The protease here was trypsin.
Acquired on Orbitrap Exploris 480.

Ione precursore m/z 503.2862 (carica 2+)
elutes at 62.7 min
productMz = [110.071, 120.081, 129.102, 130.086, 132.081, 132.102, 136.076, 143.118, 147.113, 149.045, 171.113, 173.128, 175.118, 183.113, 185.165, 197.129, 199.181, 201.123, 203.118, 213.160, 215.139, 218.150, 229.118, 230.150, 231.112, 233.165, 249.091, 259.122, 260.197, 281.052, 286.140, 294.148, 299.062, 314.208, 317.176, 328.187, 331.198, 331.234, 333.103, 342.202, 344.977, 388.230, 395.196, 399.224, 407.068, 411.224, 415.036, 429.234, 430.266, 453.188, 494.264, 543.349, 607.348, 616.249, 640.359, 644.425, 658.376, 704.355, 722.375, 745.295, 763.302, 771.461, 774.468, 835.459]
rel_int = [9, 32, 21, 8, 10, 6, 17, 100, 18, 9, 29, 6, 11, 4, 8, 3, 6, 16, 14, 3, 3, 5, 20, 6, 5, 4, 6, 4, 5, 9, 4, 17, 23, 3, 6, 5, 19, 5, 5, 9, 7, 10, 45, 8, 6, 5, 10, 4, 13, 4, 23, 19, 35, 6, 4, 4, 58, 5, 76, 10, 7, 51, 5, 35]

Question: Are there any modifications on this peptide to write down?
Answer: Yes, the peptide carries oxidation on M8.

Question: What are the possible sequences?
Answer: GIIDLVTM[Oxidation]K
ID confidence: almost certain
Next best: none in contention

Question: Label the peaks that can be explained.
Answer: y1 +K at 147.113; y2 +M[Oxidation] at 294.148; y3 +T at 395.196; y4 +V at 494.264; y5 +L at 607.348; y6 +D at 722.375; y7 +I at 835.459; b2 +GI at 171.113; b4 +ID at 399.224; y1-H2O at 129.102; y1-NH3 at 130.086; y2-CH4SO at 230.150; y3-CH4SO at 331.198; y4-CH4SO at 430.266; y5-CH4SO at 543.349; y6-CH4SO at 658.376; y7-CH4SO at 771.461; a2 at 143.118; int. VT-CO at 173.128; int. VT-H2O at 183.113; int. LV-CO at 185.165; int. VT at 201.123; int. LV at 213.160; int. ID at 229.118; int. TM[Oxidation] at 249.091; int. LVT at 314.208; int. DLV at 328.187; int. IID at 342.202; int. DLVT at 429.234

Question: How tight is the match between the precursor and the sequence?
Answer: The calculated value is m/z 503.2861, and the resulting error is +0.2 ppm.

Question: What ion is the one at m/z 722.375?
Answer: That's y6 at m/z 722.375, in other words the last 6 residues (DLVTMK), charge 1+.

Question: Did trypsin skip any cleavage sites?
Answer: No missed cleavages.

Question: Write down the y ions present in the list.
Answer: y1, y2, y3, y4, y5, y6 and y7.